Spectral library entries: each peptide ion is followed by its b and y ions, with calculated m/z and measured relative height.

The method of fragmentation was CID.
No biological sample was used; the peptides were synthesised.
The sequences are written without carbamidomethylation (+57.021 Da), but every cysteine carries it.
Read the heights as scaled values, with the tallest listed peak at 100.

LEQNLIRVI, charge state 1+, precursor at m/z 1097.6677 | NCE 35
(371.193,3) [b3] | (387.271,2) [y3] | (485.235,3) [b4] | (500.355,4) [y4] | (598.320,11) [b5] | (613.440,5) [y5] | (711.404,6) [b6] | (727.482,5) [y6] | (855.541,100) [y7] | (867.505,56) [b7]
(966.573,21) [b8] | (984.584,69) [y8]

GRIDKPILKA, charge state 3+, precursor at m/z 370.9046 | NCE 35
(107.569,1) [b2++] | (164.111,1) [b3++] | (166.121,1) [y3++] | (214.130,7) [b2] | (218.150,5) [y2] | (221.624,1) [b4++] | (222.663,1) [y4++] | (271.189,100) [y5++] | (285.672,3) [b5++] | (327.214,7) [b3]
(331.234,16) [y3] | (334.198,12) [b6++] | (335.237,11) [y6++] | (390.740,9) [b7++] | (392.750,1) [y7++] | (442.241,44) [b4] | (444.318,16) [y4] | (447.282,17) [b8++] | (449.292,2) [y8++] | (511.329,50) [b9++]
(527.343,1) [y9++] | (541.371,34) [y5] | (570.336,44) [b5] | (667.389,1) [b6] | (669.466,1) [y6] | (780.473,1) [b7] | (784.493,1) [y7] | (893.557,1) [b8]

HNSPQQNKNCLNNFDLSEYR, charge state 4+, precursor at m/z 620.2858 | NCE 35
(175.119,1) [y1] | (234.116,1) [y3++] | (252.109,1) [b2] | (277.632,2) [y4++] | (282.630,3) [b5++] | (334.174,7) [y5++] | (338.182,9) [y2] | (339.141,3) [b3] | (346.659,3) [b6++] | (350.169,1) [b9+++]
(391.688,3) [y6++] | (403.512,4) [b10+++] | (403.681,4) [b7++] | (441.207,2) [b11+++] | (465.222,8) [y7++] | (467.225,18) [y3] | (479.221,5) [b12+++] | (517.236,41) [b13+++] | (522.243,7) [y8++] | (524.750,3) [b9++]
(554.257,48) [y4] | (558.263,1) [y13+++] | (564.253,4) [b5] | (566.258,100) [b14+++] | (579.265,6) [y9++] | (596.277,4) [y14+++] | (604.601,41) [b15+++] | (604.765,41) [b10++] | (638.964,1) [y15+++] | (642.295,10) [b16+++]
(661.307,16) [b11++] | (667.341,24) [y5] | (671.306,9) [b17+++] | (681.650,1) [y16+++] | (692.311,1) [b6] | (714.001,1) [y17+++] | (714.320,1) [b18+++] | (715.822,1) [y11++] | (718.328,15) [b12++] | (768.675,2) [b19+++]
(772.844,1) [y12++] | (775.350,38) [b13++] | (782.368,62) [y6] | (806.354,3) [b7] | (836.891,1) [y13++] | (848.884,7) [b14++] | (893.912,2) [y14++] | (906.398,36) [b15++] | (929.436,9) [y7] | (934.449,1) [b8]
(957.942,1) [y15++] | (962.940,1) [b16++] | (1006.456,1) [b17++] | (1021.971,1) [y16++] | (1043.479,3) [y8] | (1157.522,2) [y9]

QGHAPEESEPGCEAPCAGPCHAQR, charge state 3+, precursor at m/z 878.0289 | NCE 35
(256.140,1) [y4++] | (303.178,2) [y2] | (323.146,2) [b3] | (374.215,5) [y3] | (375.164,1) [b7++] | (384.682,2) [y6++] | (394.183,7) [b4] | (413.193,3) [y7++] | (418.680,1) [b8++] | (448.711,4) [y8++]
(491.236,1) [b5] | (511.274,6) [y4] | (528.727,4) [y9++] | (531.728,1) [b10++] | (560.239,1) [b11++] | (577.253,47) [y10++] | (612.772,16) [y11++] | (640.254,1) [b12++] | (671.304,2) [y5] | (704.775,2) [b13++]
(740.294,8) [b14++] | (749.321,3) [b7] | (757.308,3) [y13++] | (768.357,10) [y6] | (785.819,3) [y14++] | (788.820,1) [b15++] | (825.378,25) [y7] | (834.345,100) [y15++] | (836.353,3) [b8] | (868.836,8) [b16++]
(896.416,10) [y8] | (898.867,1) [y16++] | (904.354,2) [b17++] | (932.865,1) [b18++] | (942.383,13) [y17++] | (965.396,7) [b9] | (981.391,1) [b19++] | (1056.446,4) [y9] | (1062.449,2) [b10] | (1153.499,50) [y10]
(1155.470,35) [y21++] | (1165.455,1) [b22++] | (1224.536,18) [y11] | (1252.510,1) [y23++] | (1279.501,1) [b12] | (1353.579,2) [y12] | (1408.543,1) [b13] | (1479.580,3) [b14] | (1513.609,1) [y13] | (1570.631,1) [y14]
(1576.633,1) [b15] | (1667.684,1) [y15] | (1796.726,1) [y16] | (1807.701,1) [b17] | (1883.758,1) [y17]